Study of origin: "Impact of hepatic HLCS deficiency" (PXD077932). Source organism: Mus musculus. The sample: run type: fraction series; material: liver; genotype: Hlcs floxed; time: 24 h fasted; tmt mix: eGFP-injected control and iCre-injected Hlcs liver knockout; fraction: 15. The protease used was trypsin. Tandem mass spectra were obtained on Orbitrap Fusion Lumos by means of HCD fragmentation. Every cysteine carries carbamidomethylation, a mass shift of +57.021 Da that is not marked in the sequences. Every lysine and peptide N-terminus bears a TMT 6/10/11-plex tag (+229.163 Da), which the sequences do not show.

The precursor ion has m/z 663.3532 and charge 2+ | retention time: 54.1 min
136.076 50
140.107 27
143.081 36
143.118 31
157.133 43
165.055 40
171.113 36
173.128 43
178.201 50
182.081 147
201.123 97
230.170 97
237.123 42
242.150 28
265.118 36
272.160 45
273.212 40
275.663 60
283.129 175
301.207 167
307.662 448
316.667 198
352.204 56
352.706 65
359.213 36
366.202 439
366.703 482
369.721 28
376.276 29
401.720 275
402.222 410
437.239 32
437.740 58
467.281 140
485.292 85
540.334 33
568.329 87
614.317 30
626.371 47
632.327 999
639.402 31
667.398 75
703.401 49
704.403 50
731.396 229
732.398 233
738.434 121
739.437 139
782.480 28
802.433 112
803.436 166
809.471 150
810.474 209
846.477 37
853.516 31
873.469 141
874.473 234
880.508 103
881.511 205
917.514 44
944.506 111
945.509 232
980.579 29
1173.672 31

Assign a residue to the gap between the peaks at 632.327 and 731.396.
With a residue mass of 99.068, valine (V) matches the gap of 99.069.

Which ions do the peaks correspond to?
  182.081 y1 +Y
  283.129 y2 +T
  301.207 b1 +A
  485.292 b3 +PS
  632.327 b4 +M(ox)
  731.396 b5 +V
  802.433 b6 +A
  873.469 b7 +A
  944.506 b8 +A
  265.118 y2-H2O
  467.281 b3-H2O
  568.329 b4-CH4SO
  614.317 b4-H2O
  667.398 b5-CH4SO
  738.434 b6-CH4SO
  809.471 b7-CH4SO
  880.508 b8-CH4SO
  273.212 a1
  703.401 a5
  242.150 int. VAA
  272.160 int. AVT
  136.076 imm Y
  230.170 tag ion

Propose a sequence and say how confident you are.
{"APSM(ox)VAAAVTY": "secure"}